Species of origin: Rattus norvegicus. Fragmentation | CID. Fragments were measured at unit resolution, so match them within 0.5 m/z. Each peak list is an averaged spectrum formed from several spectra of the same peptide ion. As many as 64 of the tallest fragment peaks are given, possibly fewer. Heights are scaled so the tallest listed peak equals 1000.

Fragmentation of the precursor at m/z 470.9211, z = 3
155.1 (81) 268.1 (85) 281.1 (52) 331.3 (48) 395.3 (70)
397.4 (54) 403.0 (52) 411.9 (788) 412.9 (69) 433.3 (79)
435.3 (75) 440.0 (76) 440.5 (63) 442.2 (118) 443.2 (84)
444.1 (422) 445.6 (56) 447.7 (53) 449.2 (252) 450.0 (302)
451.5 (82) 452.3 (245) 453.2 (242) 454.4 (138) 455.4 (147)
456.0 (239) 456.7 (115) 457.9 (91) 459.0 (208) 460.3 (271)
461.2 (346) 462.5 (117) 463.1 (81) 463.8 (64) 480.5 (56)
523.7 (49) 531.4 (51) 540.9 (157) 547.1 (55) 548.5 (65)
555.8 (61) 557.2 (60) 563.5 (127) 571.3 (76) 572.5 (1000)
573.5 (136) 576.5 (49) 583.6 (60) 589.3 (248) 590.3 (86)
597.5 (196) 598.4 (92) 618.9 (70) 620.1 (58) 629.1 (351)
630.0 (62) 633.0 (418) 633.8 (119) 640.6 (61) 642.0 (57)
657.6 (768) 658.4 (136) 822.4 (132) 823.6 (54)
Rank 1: PGLPSHPQHELAK
Probability correct: 99%
Other contenders: none
Mods: none; Formula: C63H99N19O18; Monoisotopic mass: 1409.7415 Da; Organism: Rattus norvegicus; Order not shown by the fragments: P7-H9, L11-A12
What each peak is: {"155.1": "b2", "268.1": "b3", "331.3": "y3", "411.9": "y7^2", "452.3": "b5", "460.3": "y4", "480.5": "y8^2", "523.7": "y9^2", "540.9": "b10^2", "563.5": "y10-18^2", "571.3": "b6-18", "572.5": "y10^2", "589.3": "b6", "590.3": "b6+i", "597.5": "b11^2 or y5", "629.1": "y11^2", "633.0": "b12^2", "657.6": "y12^2", "822.4": "y7", "823.6": "y7+i"}